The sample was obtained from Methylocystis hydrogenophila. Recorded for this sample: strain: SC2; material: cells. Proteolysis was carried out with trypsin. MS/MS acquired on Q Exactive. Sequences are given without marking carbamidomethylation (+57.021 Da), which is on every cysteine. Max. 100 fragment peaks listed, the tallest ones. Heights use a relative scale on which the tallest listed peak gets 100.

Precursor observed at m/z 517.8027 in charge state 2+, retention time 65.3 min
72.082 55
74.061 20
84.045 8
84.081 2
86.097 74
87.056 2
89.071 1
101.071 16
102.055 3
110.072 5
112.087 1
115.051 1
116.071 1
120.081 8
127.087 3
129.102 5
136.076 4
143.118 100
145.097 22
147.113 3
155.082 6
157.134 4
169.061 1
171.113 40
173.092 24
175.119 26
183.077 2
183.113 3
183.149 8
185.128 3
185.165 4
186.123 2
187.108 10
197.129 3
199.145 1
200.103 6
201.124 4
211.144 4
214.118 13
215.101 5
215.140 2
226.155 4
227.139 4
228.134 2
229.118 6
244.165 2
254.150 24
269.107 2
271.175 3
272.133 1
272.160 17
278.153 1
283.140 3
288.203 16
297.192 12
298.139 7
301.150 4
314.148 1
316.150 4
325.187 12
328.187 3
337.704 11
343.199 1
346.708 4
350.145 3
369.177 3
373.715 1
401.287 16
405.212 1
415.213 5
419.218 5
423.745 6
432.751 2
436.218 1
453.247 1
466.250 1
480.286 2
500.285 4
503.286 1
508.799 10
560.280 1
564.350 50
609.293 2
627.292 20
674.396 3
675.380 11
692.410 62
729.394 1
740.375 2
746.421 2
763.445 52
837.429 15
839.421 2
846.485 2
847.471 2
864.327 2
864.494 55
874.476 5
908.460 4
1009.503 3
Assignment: GLTAQYLLR (prob. 99%)
Modifications: none
Molecular formula: C47H79N13O13
Precursor mass error: -1.1 ppm
Intensity explained: 71%
Matched peaks:
- 74.06: imm(T)
- 84.05: imm(Q-17)
- 86.10: imm(L/I)
- 101.07: imm(Q)
- 112.09: imm(R-17)
- 136.08: imm(Y)
- 143.12: a2
- 145.10: int. TA-28
- 155.08: int. TA-18
- 171.11: b2
- 173.09: int. TA
- 175.12: y1
- 197.13: int. LT-18
- 200.10: int. AQ
- 215.14: int. LT
- 244.17: a3
- 254.15: b3-18
- 271.18: y2-17
- 272.16: b3
- 283.14: int. TAQ-18
- 288.20: y2
- 301.15: int. TAQ
- 325.19: b4-18
- 343.20: b4
- 346.71: y5^2
- 373.72: y6-17^2
- 401.29: y3
- 405.21: int. QYL
- 423.75: y7-18^2
- 432.75: y7^2
- 453.25: b5-18
- 480.29: y8-18^2
- 508.80: parent-18^2
- 564.35: y4
- 675.38: y5-17
- 692.41: y5
- 729.39: b7-18
- 746.42: y6-17
- 763.45: y6
- 846.49: y7-18
- 847.47: y7-17
- 864.49: y7